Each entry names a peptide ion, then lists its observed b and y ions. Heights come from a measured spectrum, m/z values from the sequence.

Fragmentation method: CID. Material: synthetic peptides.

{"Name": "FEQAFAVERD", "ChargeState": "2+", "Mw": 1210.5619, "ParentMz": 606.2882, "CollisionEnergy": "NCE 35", "peakList": [[277.118,30,"b2"],[290.146,15,"y2"],[368.685,2,"y6++"],[405.177,30,"b3"],[419.188,60,"y3"],[468.233,20,"y8++"],[476.214,36,"b4"],[518.257,56,"y4"],[532.754,4,"y9++"],[539.769,100,"b9++"],[589.294,78,"y5"],[623.282,28,"b5"],[694.320,31,"b6"],[736.362,82,"y6"],[793.388,35,"b7"],[807.400,63,"y7"],[922.430,15,"b8"],[935.458,62,"y8"],[1064.501,2,"y9"]]}

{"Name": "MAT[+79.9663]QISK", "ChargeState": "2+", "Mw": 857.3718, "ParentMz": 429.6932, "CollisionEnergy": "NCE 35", "peakList": [[147.113,15,"y1"],[203.085,40,"b2"],[234.145,49,"y2"],[347.229,18,"y3"],[364.173,3,"y6++"],[384.099,22,"b3"],[475.287,26,"y4"],[512.157,10,"b4"],[625.242,20,"b5"],[656.302,85,"y5"],[712.274,12,"b6"],[727.339,100,"y6"]]}

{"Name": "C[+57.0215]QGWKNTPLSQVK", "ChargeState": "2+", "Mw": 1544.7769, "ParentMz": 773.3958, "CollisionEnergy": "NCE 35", "peakList": [[246.181,8,"y2"],[289.096,19,"b2"],[346.118,33,"b3"],[374.240,8,"y3"],[386.732,6,"y7++"],[387.671,6,"b6++"],[443.753,6,"y8++"],[461.272,33,"y4"],[486.721,14,"b8++"],[507.801,8,"y9++"],[532.197,31,"b4"],[543.263,11,"b9++"],[574.356,8,"y5"],[586.779,11,"b10++"],[600.840,11,"y10++"],[629.351,28,"y11++"],[650.809,11,"b11++"],[660.292,17,"b5"],[671.409,100,"y6"],[693.380,11,"y12++"],[700.343,28,"b12++"],[875.383,33,"b7"],[886.499,94,"y8"],[1014.594,81,"y9"],[1085.520,17,"b9"],[1172.552,11,"b10"],[1200.674,17,"y10"],[1257.695,50,"y11"],[1300.610,17,"b11"],[1399.679,11,"b12"]]}

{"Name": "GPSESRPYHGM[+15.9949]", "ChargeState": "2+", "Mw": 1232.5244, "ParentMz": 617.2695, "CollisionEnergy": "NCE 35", "peakList": [[223.075,16,"y2"],[242.114,2,"b3"],[360.134,20,"y3"],[371.156,7,"b4"],[388.679,1,"y6++"],[432.195,3,"y7++"],[458.188,4,"b5"],[496.716,9,"y8++"],[506.236,100,"b9++"],[523.197,4,"y4"],[534.747,82,"b10++"],[540.232,11,"y9++"],[588.759,12,"y10++"],[711.342,2,"b7"],[776.351,7,"y6"],[863.383,33,"y7"],[874.405,37,"b8"],[992.425,8,"y8"],[1011.464,36,"b9"],[1068.486,6,"b10"],[1079.458,12,"y9"]]}

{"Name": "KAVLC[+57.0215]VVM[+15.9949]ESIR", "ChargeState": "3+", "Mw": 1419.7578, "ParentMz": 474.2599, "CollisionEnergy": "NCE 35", "peakList": [[175.119,4,"y1"],[286.665,7,"b5++"],[288.203,6,"y2"],[299.208,6,"b3"],[326.160,26,"y5++"],[336.199,19,"b6++"],[375.694,57,"y6++"],[385.733,54,"b7++"],[412.292,16,"b4"],[425.229,11,"y7++"],[459.251,43,"b8++"],[504.278,34,"y4"],[505.244,36,"y8++"],[523.772,14,"b9++"],[561.786,10,"y9++"],[567.288,8,"b10++"],[572.323,22,"b5"],[611.320,1,"y10++"],[623.830,1,"b11++"],[646.839,2,"y11++"],[651.313,100,"y5"],[671.391,64,"b6"],[750.381,21,"y6"],[770.459,16,"b7"],[849.450,4,"y7"],[917.495,2,"b8"]]}

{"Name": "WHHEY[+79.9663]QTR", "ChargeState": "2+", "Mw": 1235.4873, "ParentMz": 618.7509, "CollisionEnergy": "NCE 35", "peakList": [[276.167,1,"y2"],[324.146,46,"b2"],[404.225,1,"y3"],[457.182,22,"y6++"],[461.204,9,"b3"],[481.171,2,"b6++"],[525.711,20,"y7++"],[531.695,2,"b7++"],[590.247,4,"b4"],[647.255,3,"y4"],[776.297,13,"y5"],[833.277,1,"b5"],[913.356,100,"y6"],[961.335,1,"b6"],[1050.415,1,"y7"],[1062.383,3,"b7"]]}

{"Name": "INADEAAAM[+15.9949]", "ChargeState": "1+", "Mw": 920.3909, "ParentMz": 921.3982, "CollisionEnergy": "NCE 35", "peakList": [[308.127,2,"y3"],[379.165,6,"y4"],[414.198,4,"b4"],[508.207,5,"y5"],[543.241,4,"b5"],[614.278,22,"b6"],[623.234,9,"y6"],[685.315,48,"b7"],[694.271,11,"y7"],[756.352,100,"b8"],[808.314,2,"y8"]]}

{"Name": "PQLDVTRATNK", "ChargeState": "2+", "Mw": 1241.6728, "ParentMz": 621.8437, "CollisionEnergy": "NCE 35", "peakList": [[226.119,61,"b2"],[261.156,10,"y2"],[295.174,2,"y5++"],[339.203,23,"b3"],[345.698,3,"y6++"],[362.203,8,"y3"],[395.233,2,"y7++"],[405.727,3,"b7++"],[433.241,9,"y4"],[441.246,3,"b8++"],[452.746,2,"y8++"],[454.230,44,"b4"],[491.769,21,"b9++"],[509.288,11,"y9++"],[548.791,37,"b10++"],[553.298,15,"b5"],[573.317,29,"y10++"],[589.342,22,"y5"],[654.346,4,"b6"],[690.389,37,"y6"],[789.458,54,"y7"],[810.447,20,"b7"],[881.484,17,"b8"],[904.485,54,"y8"],[982.532,33,"b9"],[1017.569,100,"y9"],[1096.575,20,"b10"],[1145.627,5,"y10"]]}

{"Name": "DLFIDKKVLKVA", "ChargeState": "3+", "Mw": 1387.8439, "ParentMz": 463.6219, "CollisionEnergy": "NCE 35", "peakList": [[189.123,1,"y2"],[229.118,11,"b2"],[265.189,2,"y5++"],[317.218,1,"y3"],[329.237,2,"y6++"],[376.187,13,"b3"],[393.284,54,"y7++"],[430.302,5,"y4"],[450.797,4,"y8++"],[480.282,1,"b8++"],[489.271,3,"b4"],[507.340,20,"y9++"],[529.371,5,"y5"],[536.824,13,"b9++"],[580.874,100,"y10++"],[600.871,7,"b10++"],[604.298,11,"b5"],[650.405,7,"b11++"],[657.466,3,"y6"]]}

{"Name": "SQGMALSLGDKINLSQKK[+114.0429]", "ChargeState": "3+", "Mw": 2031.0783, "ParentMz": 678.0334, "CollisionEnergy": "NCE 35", "peakList": [[216.098,4,"b2"],[261.156,2,"y1"],[273.119,3,"b3"],[359.216,2,"y5++"],[389.251,2,"y2"],[404.160,3,"b4"],[416.238,2,"y6++"],[475.197,2,"b5"],[517.309,4,"y3"],[544.774,2,"b11++"],[588.281,4,"b6"],[594.341,3,"y9++"],[601.316,3,"b12++"],[604.341,13,"y4"],[622.852,19,"y10++"],[658.337,4,"b13++"],[714.879,4,"b14++"],[717.425,5,"y5"],[722.910,28,"y12++"],[758.395,2,"b15++"],[779.452,21,"y13++"],[788.397,3,"b8"],[814.970,24,"y14++"],[822.425,2,"b16++"],[831.468,9,"y6"],[845.419,2,"b9"],[880.490,5,"y15++"],[886.472,5,"b17++"],[909.001,100,"y16++"],[944.552,1,"y7"],[960.445,2,"b10"],[973.030,1,"y17++"],[1088.541,2,"b11"],[1201.625,1,"b12"]]}

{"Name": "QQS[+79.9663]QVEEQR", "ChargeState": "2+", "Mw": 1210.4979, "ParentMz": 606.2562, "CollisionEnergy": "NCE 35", "peakList": [[175.119,2,"y1"],[257.124,6,"b2"],[303.178,31,"y2"],[424.123,2,"b3"],[432.220,63,"y3"],[478.198,5,"y7++"],[542.227,14,"y8++"],[552.181,7,"b4"],[561.263,100,"y4"],[651.250,6,"b5"],[660.331,37,"y5"],[780.292,5,"b6"],[788.390,14,"y6"],[909.335,3,"b7"],[955.388,16,"y7"]]}

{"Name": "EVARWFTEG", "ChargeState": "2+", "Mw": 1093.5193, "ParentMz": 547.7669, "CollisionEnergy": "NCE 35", "peakList": [[205.082,28,"y2"],[229.118,12,"b2"],[306.130,94,"y3"],[433.711,9,"y7++"],[445.730,12,"b7++"],[453.198,38,"y4"],[456.257,25,"b4"],[483.246,12,"y8++"],[510.251,100,"b8++"],[639.277,38,"y5"],[642.336,19,"b5"],[789.404,62,"b6"],[795.378,16,"y6"],[866.416,53,"y7"],[890.452,75,"b7"]]}

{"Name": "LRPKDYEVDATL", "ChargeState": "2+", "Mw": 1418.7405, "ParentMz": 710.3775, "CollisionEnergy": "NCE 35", "peakList": [[233.150,9,"y2"],[270.192,42,"b2"],[304.187,2,"y3"],[387.219,3,"b6++"],[419.214,2,"y4"],[451.740,6,"b7++"],[495.340,11,"b4"],[501.274,28,"b8++"],[518.282,4,"y5"],[527.259,4,"y9++"],[558.788,100,"b9++"],[575.785,1,"y10++"],[594.306,82,"b10++"],[610.367,65,"b5"],[644.830,85,"b11++"],[647.325,3,"y6"],[653.836,17,"y11++"],[773.430,15,"b6"],[810.388,19,"y7"],[902.473,31,"b7"],[925.415,1,"y8"],[1001.541,67,"b8"],[1116.568,30,"b9"],[1150.563,28,"y10"],[1187.605,31,"b10"],[1288.653,1,"b11"]]}